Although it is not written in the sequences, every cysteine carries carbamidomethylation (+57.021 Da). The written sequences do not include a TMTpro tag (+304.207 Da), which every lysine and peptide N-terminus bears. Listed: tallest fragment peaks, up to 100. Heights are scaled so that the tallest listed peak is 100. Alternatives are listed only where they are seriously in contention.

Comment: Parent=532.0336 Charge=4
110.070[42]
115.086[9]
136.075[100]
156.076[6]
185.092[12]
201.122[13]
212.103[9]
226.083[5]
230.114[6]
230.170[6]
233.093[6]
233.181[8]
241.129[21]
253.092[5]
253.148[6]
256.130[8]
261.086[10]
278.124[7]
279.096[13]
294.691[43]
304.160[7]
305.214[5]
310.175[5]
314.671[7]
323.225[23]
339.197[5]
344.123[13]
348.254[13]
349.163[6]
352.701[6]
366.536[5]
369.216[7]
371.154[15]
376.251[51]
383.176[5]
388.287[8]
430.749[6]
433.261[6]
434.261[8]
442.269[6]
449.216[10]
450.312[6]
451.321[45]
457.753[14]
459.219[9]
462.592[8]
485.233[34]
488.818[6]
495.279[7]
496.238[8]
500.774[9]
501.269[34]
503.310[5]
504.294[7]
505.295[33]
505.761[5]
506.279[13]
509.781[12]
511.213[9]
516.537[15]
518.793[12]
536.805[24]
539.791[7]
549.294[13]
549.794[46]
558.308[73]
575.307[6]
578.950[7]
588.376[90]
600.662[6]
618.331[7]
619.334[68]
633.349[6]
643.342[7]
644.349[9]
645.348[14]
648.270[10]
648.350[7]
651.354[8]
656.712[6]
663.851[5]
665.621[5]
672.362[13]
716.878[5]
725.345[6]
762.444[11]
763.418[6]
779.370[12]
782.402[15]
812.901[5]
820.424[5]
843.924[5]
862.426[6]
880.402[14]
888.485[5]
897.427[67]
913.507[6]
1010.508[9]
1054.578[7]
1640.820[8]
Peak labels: y1 +K (451.321), y2 +H (588.376), y2²⁺ (294.691), y4²⁺ +DR[+0.9840] (430.749), y6²⁺ +SA (509.781), y7²⁺ +P (558.308), y9²⁺ +DI (672.362), b1 +A (376.251), b2 +E (505.295), b3 +N (619.334), b4 +Y (782.402), b5 +D (897.427), b6 +I (1010.508), y5-H2O (913.507), y5-NH3²⁺ (457.753), y6-H2O²⁺ (500.774), y6-NH3²⁺ (501.269), y7-NH3²⁺ (549.794), y9-NH3²⁺ (663.851), b5-NH3 (880.402), a1 (348.254), internal-PS (185.092), internal-PSA (256.130), internal-YD (279.096), internal-PSAD (371.154), immonium H (110.070), immonium Y (136.075), tag ion (305.214)
Peptide call: AENYDIPSADR[+0.9840]HK
P(correct): 0.90
Molecular formula: C80[13C]14H147N21[15N]4O30
Precursor error: -2.1 ppm
Explained intensity: 58%
Bond coverage: 10 of 12
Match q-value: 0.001
Protein match: Ubiquitin-like modifier-activating enzyme 1 (UBA1, P22314)
Position in protein: 870-882
Taxon: Homo sapiens
Residues whose order the peaks leave open: S8-A9, D10-R11

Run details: The sample under study is from Homo sapiens. Sample conditions: run type: fraction series; material: spinal cord tissue; extract: high-pH reversed-phase peptide fraction; fraction: 55. Protease: trypsin. Tandem mass spectra were obtained on Orbitrap Astral by means of HCD fragmentation.